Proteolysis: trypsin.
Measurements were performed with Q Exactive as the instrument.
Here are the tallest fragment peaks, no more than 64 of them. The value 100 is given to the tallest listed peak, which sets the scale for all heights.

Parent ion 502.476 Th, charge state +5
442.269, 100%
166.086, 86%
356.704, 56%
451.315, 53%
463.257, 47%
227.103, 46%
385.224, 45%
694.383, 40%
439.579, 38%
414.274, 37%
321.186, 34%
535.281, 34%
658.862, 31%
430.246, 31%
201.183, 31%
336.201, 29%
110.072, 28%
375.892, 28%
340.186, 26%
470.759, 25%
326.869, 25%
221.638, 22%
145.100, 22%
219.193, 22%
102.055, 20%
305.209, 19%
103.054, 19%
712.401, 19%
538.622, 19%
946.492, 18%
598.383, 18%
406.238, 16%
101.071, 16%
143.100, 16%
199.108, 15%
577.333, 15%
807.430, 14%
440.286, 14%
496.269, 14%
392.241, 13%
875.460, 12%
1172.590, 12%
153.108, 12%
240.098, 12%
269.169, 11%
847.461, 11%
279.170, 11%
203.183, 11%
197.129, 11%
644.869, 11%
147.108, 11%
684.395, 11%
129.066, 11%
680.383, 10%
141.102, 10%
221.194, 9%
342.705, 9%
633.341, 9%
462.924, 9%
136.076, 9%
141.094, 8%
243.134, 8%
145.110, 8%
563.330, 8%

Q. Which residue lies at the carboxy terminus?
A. Lysine [K].

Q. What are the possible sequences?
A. [iTRAQ8plex]-HAQAVEELTEQLEQFK[iTRAQ8plex]
Chance of being right: 99%

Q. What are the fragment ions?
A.
y1 +K[iTRAQ8plex] 451.315
y2 +F 598.383
b1 +[iTRAQ8plex]-H 442.269
b1 2+ 221.638
b3 2+ +AQ 321.186
b4 +A 712.401
b4 2+ 356.704
b5 2+ +V 406.238
b6 2+ +E 470.759
b7 2+ +E 535.281
b9-H2O 2+ 633.341
a1 414.274
imm Q 101.071
imm E 102.055
imm H 110.072
tag ion 305.209